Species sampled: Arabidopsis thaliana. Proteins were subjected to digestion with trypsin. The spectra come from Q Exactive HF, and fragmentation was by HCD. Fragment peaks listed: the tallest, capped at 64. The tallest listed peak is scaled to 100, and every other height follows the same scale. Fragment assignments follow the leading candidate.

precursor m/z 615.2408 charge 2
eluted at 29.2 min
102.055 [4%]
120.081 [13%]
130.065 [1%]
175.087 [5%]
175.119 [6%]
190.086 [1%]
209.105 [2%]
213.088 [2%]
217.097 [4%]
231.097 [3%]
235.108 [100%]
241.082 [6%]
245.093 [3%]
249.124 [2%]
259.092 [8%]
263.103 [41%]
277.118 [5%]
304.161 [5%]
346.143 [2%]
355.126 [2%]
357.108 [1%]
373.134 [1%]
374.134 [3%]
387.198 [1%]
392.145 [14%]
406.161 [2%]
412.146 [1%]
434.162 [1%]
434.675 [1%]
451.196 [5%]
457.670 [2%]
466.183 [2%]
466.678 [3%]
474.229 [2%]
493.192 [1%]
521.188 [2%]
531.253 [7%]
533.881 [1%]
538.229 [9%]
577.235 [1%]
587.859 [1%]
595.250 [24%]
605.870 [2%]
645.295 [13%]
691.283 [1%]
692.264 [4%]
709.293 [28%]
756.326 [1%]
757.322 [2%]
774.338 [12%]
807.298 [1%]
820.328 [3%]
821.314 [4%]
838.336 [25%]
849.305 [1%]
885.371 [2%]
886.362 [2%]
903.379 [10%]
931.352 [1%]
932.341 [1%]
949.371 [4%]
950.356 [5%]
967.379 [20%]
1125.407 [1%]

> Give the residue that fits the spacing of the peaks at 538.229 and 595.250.
The match is glycine (G): gap 57.021, residue mass 57.021.

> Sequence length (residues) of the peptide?
10 amino acid residues.

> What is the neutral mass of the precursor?
The neutral mass is 1228.467 Da, from (m/z − 1.00728) × 2.

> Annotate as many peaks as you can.
175.119  y1 +R
304.161  y2 +E
451.196  y3 +M[Oxidation]
538.229  y4 +S
595.250  y5 +G
709.293  y6 +N
838.336  y7 +E
967.379  y8 +E
263.103  b2 +DF
392.145  b3 +E
521.188  b4 +E
387.198  y3-CH4SO
474.229  y4-CH4SO
531.253  y5-CH4SO
577.235  y5-H2O
645.295  y6-CH4SO
691.283  y6-H2O
346.143  y6-H2O²⁺
774.338  y7-CH4SO
820.328  y7-H2O
821.314  y7-NH3
903.379  y8-CH4SO
949.371  y8-H2O
950.356  y8-NH3
245.093  b2-H2O
374.134  b3-H2O
235.108  a2
493.192  a4
231.097  internal-EE-CO
241.082  internal-EE-H2O
249.124  internal-FE-CO
259.092  internal-EE
277.118  internal-FE
355.126  internal-EEN-H2O
373.134  internal-EEN
406.161  internal-FEE
102.055  imm E
120.081  imm F

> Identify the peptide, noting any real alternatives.
  DFEENGSM[Oxidation]ER - 99%

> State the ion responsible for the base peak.
The identity of the m/z 235.108 peak is a2: the first 2 residues (DF), charge 1+, minus CO.

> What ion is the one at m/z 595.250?
At m/z 595.250: y5, corresponding to the last 5 residues (GSMER), charge 1+.

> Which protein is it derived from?
V-type proton ATPase subunit B2 (VHA-B2, Q9SZN1), residues 224 to 233; the same sequence is also encoded elsewhere (other genes: 9).